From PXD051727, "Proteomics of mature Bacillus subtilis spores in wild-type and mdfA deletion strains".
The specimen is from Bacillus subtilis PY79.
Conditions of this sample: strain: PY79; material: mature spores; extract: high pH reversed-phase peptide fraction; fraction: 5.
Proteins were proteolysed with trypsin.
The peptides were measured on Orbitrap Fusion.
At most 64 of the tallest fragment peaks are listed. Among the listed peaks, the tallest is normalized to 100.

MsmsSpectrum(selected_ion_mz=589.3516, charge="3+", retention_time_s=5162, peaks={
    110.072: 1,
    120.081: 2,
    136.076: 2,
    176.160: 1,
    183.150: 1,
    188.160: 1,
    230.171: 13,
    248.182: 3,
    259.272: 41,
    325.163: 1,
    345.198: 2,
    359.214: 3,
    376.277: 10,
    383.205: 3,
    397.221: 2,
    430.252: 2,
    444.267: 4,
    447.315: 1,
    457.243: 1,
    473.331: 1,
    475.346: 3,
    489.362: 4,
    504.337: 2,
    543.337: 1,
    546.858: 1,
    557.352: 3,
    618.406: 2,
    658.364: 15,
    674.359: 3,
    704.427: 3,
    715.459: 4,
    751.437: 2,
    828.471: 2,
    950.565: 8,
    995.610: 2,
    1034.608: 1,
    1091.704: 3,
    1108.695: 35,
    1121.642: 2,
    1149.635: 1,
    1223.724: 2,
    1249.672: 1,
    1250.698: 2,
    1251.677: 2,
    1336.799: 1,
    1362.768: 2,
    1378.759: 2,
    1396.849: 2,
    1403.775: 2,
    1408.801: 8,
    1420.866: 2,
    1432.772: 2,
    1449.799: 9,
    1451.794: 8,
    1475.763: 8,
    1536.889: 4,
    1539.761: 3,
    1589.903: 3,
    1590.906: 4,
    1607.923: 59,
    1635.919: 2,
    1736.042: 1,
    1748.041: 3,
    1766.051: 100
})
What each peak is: no assignments
Match: no confident match